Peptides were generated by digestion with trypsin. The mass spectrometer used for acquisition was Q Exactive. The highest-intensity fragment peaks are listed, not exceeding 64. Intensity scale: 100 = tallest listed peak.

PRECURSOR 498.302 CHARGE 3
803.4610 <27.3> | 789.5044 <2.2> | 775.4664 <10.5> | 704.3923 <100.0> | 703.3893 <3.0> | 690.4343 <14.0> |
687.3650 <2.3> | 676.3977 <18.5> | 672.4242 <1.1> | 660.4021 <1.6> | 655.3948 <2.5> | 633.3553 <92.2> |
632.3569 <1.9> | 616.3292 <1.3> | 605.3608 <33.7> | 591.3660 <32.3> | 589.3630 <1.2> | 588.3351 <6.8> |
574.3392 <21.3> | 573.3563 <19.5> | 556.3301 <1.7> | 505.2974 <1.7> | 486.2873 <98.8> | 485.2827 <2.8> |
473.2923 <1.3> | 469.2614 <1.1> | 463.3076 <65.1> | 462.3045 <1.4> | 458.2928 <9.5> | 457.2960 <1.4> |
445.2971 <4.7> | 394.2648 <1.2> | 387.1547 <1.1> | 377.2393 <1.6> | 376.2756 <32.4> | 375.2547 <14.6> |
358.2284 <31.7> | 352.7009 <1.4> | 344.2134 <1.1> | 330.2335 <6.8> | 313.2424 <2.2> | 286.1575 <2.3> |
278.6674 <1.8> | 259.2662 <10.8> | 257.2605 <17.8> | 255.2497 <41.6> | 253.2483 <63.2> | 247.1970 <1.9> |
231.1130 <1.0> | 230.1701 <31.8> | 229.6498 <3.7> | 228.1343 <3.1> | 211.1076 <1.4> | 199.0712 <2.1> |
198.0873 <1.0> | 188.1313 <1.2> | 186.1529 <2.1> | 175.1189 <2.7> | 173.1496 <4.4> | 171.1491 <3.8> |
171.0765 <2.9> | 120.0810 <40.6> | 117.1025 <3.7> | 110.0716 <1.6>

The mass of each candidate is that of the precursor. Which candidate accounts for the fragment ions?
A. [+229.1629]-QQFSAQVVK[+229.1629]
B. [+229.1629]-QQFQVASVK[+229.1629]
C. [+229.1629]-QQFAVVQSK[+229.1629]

Answer C: [+229.1629]-QQFAVVQSK[+229.1629].

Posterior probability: 99%
Annotation: F immonium (120.0810), int. VQ (228.1343), cleaved tag (230.1701), a1 (330.2335), b1 (358.2284), y1 (376.2756), y2-H2O (445.2971), a2 (458.2928), y2 (463.3076), b2-NH3 (469.2614), b2 (486.2873), y3-H2O (573.3563), y3-NH3 (574.3392), y3 (591.3660), a3 (605.3608), b3-NH3 (616.3292), b3 (633.3553), y4-H2O (672.4242), a4 (676.3977), b4-NH3 (687.3650), y4 (690.4343), b4 (704.3923), a5 (775.4664), y5 (789.5044), b5 (803.4610)